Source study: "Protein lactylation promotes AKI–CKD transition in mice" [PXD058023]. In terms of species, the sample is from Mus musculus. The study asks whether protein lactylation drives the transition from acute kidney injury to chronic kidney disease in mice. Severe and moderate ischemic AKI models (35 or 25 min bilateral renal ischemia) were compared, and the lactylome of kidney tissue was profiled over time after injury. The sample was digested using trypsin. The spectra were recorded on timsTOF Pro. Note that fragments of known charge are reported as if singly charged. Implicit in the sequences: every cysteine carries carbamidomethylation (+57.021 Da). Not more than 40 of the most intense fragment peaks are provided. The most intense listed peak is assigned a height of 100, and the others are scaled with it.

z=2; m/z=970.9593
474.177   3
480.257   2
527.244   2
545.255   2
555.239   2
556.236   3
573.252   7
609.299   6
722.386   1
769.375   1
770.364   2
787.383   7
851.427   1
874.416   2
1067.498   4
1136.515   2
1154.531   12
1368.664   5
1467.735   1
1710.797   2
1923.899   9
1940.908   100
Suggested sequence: ETENVK(hib)SSEEIESAFR
Conf.: 90%
Alternative assignments: -
Mods: hydroxyisobutyrylation on K6 | Error: +1.5 ppm | Bonds covered: 8 of 15 | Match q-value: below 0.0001 | Taxon: Mus musculus | Observed mass: 1939.904 Da
What each peak is: 480.257: y4, 609.299: y5, 722.386: y6, 851.427: y7, 1067.498: y9, 1154.531: y10, 1368.664: y11, 1467.735: y12, 573.252: b5, 787.383: b6, 874.416: b7, 1136.515: y10-H2O, 555.239: b5-H2O, 769.375: b6-H2O, 770.364: b6-NH3, 545.255: a5, 1940.908: p